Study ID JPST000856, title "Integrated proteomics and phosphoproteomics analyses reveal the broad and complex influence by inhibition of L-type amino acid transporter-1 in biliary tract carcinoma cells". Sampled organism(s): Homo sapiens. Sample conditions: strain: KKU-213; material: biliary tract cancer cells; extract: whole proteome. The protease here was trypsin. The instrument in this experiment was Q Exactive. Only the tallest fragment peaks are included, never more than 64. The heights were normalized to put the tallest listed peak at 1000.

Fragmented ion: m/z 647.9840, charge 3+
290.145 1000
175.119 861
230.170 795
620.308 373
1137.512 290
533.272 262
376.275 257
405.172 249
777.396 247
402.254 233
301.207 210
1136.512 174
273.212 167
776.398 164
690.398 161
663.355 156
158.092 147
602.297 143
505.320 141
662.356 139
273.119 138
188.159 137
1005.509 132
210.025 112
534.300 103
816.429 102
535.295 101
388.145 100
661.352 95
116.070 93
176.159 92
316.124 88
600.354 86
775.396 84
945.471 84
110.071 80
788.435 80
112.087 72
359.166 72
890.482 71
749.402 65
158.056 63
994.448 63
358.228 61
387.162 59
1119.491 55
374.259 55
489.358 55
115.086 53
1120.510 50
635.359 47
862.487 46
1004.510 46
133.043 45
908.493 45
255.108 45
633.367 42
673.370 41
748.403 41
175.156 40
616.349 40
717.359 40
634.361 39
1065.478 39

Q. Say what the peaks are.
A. 376.275 y_1 +K[+229.1629] | 505.320 y_2 +E | 690.398 y_4 +GQ | 533.272 b_3 +[+229.1629]-STD | 620.308 b_4 +S | 717.359 b_5 +P | 816.429 b_6 +V | 945.471 b_7 +E | 616.349 y_3-NH3 | 673.370 y_4-NH3 | 602.297 b_4-H2O | 788.435 a_6 | 133.043 imm C(cam) | 230.170 tag ion

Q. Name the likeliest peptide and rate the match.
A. [+229.1629]-STDSPVEC[+57.0215]M[+15.9949]GQEK[+229.1629]
How sure: 99%
Other possibilities: none

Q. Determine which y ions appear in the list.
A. y1, y2 and y4.

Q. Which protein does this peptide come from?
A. Tissue factor (F3, P13726), residues 234 to 246.